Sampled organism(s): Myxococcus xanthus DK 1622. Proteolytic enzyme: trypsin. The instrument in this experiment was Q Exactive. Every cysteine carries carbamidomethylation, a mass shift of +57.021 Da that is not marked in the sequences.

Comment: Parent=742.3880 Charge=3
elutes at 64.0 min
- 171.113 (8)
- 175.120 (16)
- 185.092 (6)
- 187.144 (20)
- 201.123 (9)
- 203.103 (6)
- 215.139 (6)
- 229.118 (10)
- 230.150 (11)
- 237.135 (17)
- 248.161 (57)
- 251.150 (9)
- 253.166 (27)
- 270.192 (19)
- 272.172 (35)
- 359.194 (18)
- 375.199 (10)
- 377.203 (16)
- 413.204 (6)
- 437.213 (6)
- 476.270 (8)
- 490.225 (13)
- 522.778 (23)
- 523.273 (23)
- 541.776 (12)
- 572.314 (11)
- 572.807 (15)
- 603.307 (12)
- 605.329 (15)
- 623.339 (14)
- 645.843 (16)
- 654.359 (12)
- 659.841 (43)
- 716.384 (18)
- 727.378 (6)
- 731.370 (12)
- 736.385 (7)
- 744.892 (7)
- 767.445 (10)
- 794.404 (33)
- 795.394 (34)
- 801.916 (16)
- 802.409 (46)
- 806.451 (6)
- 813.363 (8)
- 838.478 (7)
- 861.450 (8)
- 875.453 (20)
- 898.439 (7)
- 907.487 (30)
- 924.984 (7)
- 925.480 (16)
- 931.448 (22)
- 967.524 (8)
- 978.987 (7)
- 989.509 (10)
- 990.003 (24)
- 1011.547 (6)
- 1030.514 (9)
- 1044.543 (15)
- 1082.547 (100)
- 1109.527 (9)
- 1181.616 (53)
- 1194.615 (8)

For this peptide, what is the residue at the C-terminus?
K (lysine).

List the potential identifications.
LRPGTELAEDVHLGNFVETK
Est. probability: 99%

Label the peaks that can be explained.
internal-LG	171.11
b3-H2O²⁺	175.12
internal-VE-CO	201.12
internal-VE	229.12
y2-H2O	230.15
internal-VH	237.14
y2	248.16
internal-HL	251.15
b2-NH3	253.17
b2	270.19
y3-H2O	359.19
y3	377.20
y4	476.27
y9²⁺	522.78
b10²⁺	541.78
y10²⁺	572.31
y5-H2O	605.33
y5	623.34
b6	654.36
b12²⁺	659.84
b13²⁺	716.38
precursor-H2O³⁺	736.39
b14²⁺	744.89
b7	767.45
y7	794.40
b15²⁺	801.92
b8	838.48
b16²⁺	875.45
y8	907.49
b17²⁺	924.98
b9	967.52
b18²⁺	989.51
b18²⁺+i	990.00
y9	1044.54
b10	1082.55
b11	1181.62

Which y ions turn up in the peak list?
y2, y3, y4, y5, y7, y8, y9 and y10.

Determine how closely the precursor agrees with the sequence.
The theoretical m/z is 742.3902, which gives an error of -3.0 ppm.